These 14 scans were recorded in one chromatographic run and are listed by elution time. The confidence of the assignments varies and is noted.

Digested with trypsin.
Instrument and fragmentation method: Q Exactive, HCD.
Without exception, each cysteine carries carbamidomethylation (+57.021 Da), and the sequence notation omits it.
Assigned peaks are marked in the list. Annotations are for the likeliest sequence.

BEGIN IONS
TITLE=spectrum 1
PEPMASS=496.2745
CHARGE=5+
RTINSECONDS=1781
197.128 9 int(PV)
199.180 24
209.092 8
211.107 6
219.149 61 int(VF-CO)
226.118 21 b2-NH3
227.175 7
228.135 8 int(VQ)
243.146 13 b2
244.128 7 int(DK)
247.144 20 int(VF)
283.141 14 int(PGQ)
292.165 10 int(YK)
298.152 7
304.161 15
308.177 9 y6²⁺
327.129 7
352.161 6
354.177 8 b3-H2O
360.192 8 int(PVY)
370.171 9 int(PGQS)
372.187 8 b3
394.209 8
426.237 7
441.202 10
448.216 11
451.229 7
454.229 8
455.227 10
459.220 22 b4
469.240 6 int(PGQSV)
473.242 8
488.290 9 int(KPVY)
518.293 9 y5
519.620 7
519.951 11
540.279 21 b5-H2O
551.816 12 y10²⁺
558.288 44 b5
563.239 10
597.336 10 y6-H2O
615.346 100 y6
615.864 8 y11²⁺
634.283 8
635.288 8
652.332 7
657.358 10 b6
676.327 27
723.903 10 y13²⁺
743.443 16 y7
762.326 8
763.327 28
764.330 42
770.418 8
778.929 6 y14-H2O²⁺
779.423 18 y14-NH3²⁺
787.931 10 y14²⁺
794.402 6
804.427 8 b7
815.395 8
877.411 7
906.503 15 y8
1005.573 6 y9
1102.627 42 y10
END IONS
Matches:
1. NKESVVFVQTDKPVYKPGQSVK	99%
Mass error: +1.4 ppm | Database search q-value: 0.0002 | Residues the ladder does not order: N1-K2, T10-D11, G18-K22

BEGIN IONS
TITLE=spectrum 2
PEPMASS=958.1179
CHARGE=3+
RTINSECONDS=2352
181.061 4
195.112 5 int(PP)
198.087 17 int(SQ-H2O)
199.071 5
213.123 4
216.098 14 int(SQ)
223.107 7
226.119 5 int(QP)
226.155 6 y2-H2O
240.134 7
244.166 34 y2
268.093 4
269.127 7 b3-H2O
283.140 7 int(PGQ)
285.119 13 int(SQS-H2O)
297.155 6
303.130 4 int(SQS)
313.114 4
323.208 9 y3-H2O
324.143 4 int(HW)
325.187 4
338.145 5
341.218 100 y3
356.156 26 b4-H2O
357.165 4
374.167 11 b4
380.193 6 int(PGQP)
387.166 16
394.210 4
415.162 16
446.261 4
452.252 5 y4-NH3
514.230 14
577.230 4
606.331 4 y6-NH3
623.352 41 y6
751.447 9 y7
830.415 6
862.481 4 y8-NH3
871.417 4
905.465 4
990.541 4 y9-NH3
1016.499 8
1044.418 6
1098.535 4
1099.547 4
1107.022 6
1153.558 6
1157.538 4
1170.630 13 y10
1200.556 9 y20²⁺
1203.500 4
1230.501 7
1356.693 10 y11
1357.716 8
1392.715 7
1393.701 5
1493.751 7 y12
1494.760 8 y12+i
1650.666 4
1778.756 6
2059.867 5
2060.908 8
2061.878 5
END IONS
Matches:
1. ASQSVSTSSYSYMHWYQQKPGQPPK	90%
Mass error: +1.1 ppm | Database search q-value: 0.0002 | Residues the ladder does not order: A1-S4, S6-M13, Y16-Q18, P20-Q22, P24-K25

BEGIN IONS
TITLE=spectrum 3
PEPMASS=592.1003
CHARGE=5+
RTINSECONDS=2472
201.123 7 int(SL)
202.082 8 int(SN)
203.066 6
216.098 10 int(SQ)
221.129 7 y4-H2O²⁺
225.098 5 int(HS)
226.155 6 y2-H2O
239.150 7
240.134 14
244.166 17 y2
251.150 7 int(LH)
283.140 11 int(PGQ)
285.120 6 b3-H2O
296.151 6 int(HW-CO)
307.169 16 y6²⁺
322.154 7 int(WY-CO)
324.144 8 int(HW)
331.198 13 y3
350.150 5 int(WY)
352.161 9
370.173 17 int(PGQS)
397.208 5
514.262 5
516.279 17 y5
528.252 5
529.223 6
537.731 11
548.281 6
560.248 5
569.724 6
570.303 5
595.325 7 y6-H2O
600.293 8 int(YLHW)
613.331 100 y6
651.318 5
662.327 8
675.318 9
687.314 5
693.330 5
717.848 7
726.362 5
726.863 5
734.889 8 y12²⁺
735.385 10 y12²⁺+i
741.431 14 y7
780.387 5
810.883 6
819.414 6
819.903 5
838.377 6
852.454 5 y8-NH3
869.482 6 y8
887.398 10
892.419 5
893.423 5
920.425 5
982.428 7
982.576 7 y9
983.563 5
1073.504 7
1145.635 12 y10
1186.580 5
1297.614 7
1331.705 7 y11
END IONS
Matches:
1. SSQSLVHSNGNTYLHWYLQKPGQSPK	90%
Mass error: +0.8 ppm | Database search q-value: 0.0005 | Residues the ladder does not order: S1-L14, G22-Q23, P25-K26

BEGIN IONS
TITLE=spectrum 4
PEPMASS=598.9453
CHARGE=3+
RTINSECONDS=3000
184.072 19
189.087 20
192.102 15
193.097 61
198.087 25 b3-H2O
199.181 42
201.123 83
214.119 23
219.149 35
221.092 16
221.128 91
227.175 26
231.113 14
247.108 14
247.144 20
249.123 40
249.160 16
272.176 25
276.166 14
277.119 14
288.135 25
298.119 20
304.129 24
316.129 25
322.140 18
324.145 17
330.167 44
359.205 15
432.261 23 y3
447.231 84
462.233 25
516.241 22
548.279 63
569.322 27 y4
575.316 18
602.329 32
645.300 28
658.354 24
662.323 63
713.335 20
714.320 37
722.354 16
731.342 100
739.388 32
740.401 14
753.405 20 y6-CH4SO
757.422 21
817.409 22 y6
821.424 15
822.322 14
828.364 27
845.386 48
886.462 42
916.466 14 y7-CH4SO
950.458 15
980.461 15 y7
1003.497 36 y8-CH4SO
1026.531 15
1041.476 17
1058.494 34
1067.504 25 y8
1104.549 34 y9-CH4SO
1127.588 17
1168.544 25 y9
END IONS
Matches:
1. ASGYTFTSYTM(+15.99)HWVK	90%
Mass error: +3.2 ppm | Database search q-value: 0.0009 | Residues the ladder does not order: A1-F6, T10-M11, W13-K15
Likely interfering peptide: LLIYYTSSLHSGVPSR, 3+, precursor 598.32. Ions: b2 = 227.175, y3 = 359.205, y6 = 602.329, y7 = 739.388, y10 = 1026.531, y11 = 1127.588

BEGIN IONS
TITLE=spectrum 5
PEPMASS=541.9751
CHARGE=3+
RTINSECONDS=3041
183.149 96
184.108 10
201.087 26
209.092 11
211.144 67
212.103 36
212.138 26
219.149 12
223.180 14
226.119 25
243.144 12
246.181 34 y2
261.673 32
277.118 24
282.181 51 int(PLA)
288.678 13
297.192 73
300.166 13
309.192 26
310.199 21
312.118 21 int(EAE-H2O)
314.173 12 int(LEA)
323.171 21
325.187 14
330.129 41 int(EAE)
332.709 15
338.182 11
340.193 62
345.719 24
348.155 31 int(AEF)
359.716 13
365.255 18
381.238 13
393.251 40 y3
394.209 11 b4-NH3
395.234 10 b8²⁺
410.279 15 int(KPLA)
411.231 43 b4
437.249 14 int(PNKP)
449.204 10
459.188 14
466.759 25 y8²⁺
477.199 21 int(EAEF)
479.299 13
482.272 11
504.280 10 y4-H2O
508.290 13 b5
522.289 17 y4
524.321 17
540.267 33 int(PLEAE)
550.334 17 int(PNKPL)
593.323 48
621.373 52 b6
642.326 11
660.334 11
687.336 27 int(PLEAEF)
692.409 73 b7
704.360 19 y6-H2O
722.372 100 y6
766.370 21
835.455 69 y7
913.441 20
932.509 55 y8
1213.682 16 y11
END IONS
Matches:
1. APNKPLAPLEAEFVK	99%
Mass error: +0.2 ppm | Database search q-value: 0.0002 | Residues the ladder does not order: A1-K4, E10-A11, V14-K15

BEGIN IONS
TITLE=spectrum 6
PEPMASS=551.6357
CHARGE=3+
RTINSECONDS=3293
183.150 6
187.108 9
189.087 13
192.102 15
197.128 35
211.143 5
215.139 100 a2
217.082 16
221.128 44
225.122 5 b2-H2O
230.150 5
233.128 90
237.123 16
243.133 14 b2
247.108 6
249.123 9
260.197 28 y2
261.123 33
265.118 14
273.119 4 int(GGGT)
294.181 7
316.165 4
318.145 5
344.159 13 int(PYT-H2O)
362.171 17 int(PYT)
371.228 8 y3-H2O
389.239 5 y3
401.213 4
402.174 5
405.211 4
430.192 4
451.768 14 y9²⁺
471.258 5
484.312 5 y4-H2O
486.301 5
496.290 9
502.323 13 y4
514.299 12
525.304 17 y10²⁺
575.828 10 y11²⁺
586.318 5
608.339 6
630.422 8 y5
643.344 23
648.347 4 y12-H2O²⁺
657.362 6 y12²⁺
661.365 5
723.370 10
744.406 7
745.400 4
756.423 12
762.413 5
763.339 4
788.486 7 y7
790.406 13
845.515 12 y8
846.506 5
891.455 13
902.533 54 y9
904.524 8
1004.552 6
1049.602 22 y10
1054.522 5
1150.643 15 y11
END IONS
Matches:
1. ELPYTFGGGTKLEIK	99%
Mass error: +1.9 ppm | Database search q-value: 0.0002 | Residues the ladder does not order: E1-L2, G9-T10, I14-K15

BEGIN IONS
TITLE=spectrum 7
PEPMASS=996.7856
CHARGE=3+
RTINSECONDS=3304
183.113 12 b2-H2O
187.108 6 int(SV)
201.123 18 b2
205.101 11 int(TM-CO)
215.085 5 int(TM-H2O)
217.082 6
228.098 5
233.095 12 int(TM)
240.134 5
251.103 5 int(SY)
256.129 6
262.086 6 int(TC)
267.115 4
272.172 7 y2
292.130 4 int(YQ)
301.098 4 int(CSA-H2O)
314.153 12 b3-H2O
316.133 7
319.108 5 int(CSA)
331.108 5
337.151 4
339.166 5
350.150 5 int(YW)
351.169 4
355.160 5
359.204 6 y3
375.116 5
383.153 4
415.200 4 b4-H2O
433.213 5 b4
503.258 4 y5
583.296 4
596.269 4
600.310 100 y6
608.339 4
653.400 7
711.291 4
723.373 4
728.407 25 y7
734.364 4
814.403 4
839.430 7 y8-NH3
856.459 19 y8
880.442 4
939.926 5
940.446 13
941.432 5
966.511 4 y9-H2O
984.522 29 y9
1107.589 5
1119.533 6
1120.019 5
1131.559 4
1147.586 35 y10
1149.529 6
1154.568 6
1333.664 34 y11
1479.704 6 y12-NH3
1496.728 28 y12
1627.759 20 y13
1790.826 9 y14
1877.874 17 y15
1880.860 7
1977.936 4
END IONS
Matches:
1. VTMTCSASSSVSYMYWYQQKPGSSPR	99%
Mass error: +3.3 ppm | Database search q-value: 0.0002 | Residues the ladder does not order: V1-T2, M3-T4, C5-V11, G22-S23, P25-R26

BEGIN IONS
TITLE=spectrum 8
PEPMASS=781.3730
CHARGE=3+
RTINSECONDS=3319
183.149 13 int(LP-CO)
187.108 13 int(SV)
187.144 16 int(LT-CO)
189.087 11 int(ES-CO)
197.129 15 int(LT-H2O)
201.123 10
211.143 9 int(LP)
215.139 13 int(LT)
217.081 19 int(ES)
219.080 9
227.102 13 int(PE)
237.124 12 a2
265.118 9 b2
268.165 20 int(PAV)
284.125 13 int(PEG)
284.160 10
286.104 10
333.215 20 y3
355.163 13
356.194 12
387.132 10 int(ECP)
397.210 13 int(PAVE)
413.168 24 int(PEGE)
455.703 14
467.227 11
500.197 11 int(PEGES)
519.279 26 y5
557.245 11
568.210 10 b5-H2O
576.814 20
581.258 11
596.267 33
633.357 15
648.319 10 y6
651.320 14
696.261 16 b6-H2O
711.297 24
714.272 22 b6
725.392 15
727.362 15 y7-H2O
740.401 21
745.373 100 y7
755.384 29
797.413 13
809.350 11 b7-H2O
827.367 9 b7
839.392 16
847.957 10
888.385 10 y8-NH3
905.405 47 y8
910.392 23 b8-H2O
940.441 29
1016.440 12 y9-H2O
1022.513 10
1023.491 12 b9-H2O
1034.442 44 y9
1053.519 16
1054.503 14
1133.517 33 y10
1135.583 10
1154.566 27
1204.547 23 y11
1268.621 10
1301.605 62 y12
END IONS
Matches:
1. YTM(+15.99)SSQLTLPAVECPEGESVK	99%
Mass error: +6.6 ppm | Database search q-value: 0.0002 | Residues the ladder does not order: Y1-T2, M3-Q6, T8-L9, G17-E18, S19-K21

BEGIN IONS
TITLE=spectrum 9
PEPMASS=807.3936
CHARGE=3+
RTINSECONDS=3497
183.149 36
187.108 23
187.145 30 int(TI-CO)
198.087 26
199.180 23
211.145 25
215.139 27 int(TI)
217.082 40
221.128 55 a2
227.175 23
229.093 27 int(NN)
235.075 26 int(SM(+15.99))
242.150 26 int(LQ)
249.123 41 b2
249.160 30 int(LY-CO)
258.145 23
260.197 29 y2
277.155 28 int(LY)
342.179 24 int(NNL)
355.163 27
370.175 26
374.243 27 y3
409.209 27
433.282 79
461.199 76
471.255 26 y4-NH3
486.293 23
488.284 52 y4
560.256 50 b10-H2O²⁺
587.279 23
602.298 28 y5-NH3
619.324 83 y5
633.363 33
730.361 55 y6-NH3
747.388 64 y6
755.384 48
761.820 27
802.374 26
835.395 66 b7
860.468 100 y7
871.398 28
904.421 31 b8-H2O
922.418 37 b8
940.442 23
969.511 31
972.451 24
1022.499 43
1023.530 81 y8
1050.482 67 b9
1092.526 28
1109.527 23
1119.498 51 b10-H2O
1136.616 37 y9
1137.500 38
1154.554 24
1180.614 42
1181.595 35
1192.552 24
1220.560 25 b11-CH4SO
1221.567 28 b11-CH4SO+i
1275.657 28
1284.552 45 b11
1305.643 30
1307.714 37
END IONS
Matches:
1. FTISRDDSQSM(+15.99)LYLQMNNLK	99%
Mass error: +3.2 ppm | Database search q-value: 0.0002 | Residues the ladder does not order: F1-T2, I3-D7, S10-M11, L19-K20

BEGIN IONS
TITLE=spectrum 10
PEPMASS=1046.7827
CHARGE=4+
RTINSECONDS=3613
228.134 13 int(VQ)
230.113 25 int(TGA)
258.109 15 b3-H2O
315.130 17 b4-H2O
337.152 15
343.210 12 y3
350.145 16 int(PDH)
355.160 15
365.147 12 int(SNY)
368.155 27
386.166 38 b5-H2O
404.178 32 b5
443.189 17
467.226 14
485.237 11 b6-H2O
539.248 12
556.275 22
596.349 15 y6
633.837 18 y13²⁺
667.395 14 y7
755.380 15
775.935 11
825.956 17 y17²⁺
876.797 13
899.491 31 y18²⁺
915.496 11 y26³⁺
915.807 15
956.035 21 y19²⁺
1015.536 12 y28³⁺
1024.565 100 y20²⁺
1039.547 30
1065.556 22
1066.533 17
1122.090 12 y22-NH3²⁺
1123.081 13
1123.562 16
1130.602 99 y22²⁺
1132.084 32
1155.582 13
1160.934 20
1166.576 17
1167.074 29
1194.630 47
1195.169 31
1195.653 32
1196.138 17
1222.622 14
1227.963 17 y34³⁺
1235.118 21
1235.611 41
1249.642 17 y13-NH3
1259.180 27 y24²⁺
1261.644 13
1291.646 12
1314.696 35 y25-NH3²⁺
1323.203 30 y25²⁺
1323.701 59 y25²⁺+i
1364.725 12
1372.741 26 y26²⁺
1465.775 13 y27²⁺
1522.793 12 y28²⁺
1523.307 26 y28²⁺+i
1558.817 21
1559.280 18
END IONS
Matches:
1. SSTGAVTTSNYANWVQEKPDHLFTGLIGGTNNRAPGVPAR	90%
Mass error: +4.3 ppm | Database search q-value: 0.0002 | Residues the ladder does not order: S1-A5, T7-A12, E17-K18, P19-D20, T24-I27, G28-R33, P35-V37, P38-R40

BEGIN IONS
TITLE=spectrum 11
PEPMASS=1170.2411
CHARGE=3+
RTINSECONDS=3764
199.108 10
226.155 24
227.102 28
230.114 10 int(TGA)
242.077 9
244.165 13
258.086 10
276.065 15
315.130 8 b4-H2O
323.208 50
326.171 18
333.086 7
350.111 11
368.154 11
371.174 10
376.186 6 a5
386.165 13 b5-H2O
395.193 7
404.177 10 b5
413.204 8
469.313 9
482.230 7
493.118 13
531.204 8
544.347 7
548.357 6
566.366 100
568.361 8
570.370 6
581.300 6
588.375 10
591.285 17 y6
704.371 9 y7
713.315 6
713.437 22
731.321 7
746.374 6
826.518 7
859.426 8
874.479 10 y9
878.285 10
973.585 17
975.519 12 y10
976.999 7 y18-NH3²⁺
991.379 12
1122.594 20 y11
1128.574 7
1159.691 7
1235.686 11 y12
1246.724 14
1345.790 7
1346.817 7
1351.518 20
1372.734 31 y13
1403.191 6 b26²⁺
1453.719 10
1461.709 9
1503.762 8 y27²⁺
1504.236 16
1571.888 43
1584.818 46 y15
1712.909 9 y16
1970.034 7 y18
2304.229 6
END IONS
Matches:
1. SSTGAVTTSNYANWVQEKPDHLFTGLIGGTSNR	90%
Mass error: -0.1 ppm | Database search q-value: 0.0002 | Residues the ladder does not order: S1-A5, T7-V15, Q16-E17, P19-D20, G25-L26, G28-R33

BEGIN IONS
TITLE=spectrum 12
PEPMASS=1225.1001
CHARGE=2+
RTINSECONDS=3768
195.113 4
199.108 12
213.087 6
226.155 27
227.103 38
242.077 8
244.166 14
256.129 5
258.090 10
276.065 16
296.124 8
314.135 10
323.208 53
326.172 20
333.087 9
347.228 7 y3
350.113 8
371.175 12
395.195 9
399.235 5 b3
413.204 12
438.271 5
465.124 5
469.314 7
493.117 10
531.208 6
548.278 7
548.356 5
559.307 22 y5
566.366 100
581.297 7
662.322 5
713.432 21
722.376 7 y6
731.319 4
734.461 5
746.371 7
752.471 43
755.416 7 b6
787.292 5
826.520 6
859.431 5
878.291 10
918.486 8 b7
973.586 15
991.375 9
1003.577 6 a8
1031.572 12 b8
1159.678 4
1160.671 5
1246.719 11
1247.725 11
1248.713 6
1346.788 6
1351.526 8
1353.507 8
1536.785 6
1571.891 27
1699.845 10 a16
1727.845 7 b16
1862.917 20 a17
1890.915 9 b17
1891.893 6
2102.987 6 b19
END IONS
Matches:
1. RLEWVAYISSGGGSTYYPDTVK	90%
Mass error: -4.3 ppm | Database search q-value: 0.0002 | Residues the ladder does not order: R1-E3, W4-A6, S9-Y16, P18-D19, T20-K22

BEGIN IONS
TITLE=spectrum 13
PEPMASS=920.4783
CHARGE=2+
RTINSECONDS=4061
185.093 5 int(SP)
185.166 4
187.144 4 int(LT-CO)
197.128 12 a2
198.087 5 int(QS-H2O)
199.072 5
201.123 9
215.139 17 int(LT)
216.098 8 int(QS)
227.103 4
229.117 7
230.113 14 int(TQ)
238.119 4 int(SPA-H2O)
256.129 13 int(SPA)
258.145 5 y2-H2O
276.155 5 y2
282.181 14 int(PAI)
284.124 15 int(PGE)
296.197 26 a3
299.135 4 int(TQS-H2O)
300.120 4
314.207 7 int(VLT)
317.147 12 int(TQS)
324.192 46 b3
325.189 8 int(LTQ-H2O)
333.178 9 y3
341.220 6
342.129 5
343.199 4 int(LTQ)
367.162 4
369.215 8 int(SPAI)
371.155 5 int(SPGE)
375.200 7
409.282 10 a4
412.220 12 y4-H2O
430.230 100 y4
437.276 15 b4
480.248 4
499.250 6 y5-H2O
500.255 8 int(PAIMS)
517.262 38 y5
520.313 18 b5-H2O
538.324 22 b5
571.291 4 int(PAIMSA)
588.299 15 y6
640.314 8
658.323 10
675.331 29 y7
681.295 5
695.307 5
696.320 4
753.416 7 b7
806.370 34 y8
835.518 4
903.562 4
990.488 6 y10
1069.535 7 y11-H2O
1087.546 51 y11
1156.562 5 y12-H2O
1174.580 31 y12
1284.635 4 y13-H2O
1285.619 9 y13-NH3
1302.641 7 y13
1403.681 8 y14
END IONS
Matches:
1. (-17.03)-QIVLTQSPAIMSASPGEK	50%
2. (-17.03)-QIVLTQSPALMSASPGEK	50%
I/L variants: identical fragment masses.

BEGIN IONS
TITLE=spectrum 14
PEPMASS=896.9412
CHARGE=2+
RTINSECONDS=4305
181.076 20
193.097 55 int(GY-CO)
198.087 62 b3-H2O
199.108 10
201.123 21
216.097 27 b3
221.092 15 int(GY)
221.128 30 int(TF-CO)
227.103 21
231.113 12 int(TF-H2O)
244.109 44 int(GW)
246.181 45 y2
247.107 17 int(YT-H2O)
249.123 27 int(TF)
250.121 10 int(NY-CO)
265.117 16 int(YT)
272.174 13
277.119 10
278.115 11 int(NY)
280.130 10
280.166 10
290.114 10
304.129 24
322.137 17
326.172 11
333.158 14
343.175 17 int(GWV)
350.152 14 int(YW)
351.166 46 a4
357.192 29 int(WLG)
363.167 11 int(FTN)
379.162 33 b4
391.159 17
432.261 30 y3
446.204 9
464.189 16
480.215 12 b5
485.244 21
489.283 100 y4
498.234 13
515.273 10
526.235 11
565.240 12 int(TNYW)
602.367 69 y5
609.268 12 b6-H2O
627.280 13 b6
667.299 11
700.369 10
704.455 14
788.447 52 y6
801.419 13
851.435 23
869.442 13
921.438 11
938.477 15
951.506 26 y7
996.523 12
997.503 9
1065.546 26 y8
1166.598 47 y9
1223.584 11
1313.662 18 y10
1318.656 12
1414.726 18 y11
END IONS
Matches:
1. ASGYTFTNYWLGWVK	99%
Mass error: +3.2 ppm | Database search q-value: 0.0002 | Residues the ladder does not order: A1-G3, V14-K15